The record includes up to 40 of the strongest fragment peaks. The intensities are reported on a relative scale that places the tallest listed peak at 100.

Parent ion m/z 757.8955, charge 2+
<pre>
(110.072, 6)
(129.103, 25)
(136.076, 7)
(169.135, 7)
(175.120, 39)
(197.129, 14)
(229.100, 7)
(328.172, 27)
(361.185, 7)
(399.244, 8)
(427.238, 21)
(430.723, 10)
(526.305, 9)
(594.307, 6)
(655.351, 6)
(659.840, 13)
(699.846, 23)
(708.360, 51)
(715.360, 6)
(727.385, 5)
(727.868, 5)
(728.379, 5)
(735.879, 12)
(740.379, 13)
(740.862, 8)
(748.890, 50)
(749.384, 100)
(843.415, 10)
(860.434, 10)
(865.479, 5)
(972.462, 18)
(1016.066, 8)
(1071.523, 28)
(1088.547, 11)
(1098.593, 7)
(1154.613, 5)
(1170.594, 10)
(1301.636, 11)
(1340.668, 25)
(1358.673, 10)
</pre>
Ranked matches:
1. VPMVVEQTNRGER, probability 99%
Modified residues: none; Formula: C62H107N21O21S; Monoisotopic mass: 1513.7671 Da; Precursor error: +6.2 ppm; Explained intensity: 82%; Backbone bonds with an ion: 8 of 12; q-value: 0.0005; From protein: ATP-dependent Clp protease proteolytic subunit (clpP, A0A8S0WKV6); Species: Acididesulfobacillus acetoxydans; Neutral mass: 1513.776 Da; Cleavage: one end was not made by the enzyme; Residues whose order the peaks leave open: Q7-R10, G11-E12
What each peak is: a2 at 169.14, y1 at 175.12, b2 at 197.13, int PM at 229.10, b3 at 328.17, y3 at 361.19, a4 at 399.24, b4 at 427.24, y7(2+) at 430.72, b5 at 526.31, y10(2+) at 594.31, b6 at 655.35, y11(2+) at 659.84, y12-17(2+) at 699.85, y12(2+) at 708.36, y6-17 at 715.36, prec-18(2+) at 748.89, prec-17(2+) at 749.38, y7-17 at 843.42, y7 at 860.43, y8-17 at 972.46, y9-17 at 1071.52, y9 at 1088.55, b10 at 1154.61, y10-17 at 1170.59, y11-17 at 1301.64, b12 at 1340.67

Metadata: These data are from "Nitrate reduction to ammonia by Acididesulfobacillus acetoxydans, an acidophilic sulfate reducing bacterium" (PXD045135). Organism(s): Acididesulfobacillus acetoxydans. Sample details: strain: DSM 29876; material: cells; medium: anoxic basal medium with glycerol and yeast extract; time: mid-exponential phase; treatment: nitrate as electron acceptor (20 mM nitrate). Peptides were generated by digestion with trypsin. Acquisition details: instrument Orbitrap Exploris 480, fragmentation HCD.